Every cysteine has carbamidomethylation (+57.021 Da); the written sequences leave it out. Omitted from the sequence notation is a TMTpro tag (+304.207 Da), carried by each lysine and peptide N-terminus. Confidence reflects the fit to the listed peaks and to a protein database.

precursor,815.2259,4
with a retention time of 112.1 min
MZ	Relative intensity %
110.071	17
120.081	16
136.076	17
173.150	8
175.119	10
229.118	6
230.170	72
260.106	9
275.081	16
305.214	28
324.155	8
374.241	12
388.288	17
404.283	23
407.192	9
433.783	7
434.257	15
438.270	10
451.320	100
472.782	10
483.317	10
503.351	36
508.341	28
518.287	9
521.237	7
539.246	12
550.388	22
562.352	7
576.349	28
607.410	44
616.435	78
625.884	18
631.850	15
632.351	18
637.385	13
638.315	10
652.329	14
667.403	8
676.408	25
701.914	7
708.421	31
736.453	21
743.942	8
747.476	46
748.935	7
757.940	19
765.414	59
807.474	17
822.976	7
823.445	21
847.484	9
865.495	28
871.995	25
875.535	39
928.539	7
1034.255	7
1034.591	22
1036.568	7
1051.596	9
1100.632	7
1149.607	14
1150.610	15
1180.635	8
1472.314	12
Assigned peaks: 451.320 y1, 508.341 y2, 637.385 y3, 708.421 y4, 823.445 y5, 701.914 y7(2+), 822.976 y9(2+), 434.257 b1, 433.783 b2(2+), 483.317 b3(2+), 576.349 b5(2+), 625.884 b6(2+), 676.408 b7(2+), 757.940 b8(2+), 807.474 b9(2+), 871.995 b10(2+), 928.539 b11(2+), 667.403 b7-18(2+), 748.935 b8-18(2+), 120.081 imm. F, 136.076 imm. Y, 305.214 cleaved tag
Peptide call: EKVGEVTYVELFKDAEGK
P(correct): 99%
Also possible: none
Modifications: only the fixed ones; Theoretical neutral mass: 3256.8701 Da; Organism: Homo sapiens; Residues the ladder does not order: G4-E5, F12-K13

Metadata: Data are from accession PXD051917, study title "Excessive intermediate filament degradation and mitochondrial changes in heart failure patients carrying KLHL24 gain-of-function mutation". Biological source: Homo sapiens. Protein digestion was performed with trypsin. Spectra were recorded on Orbitrap Exploris 480 using HCD fragmentation.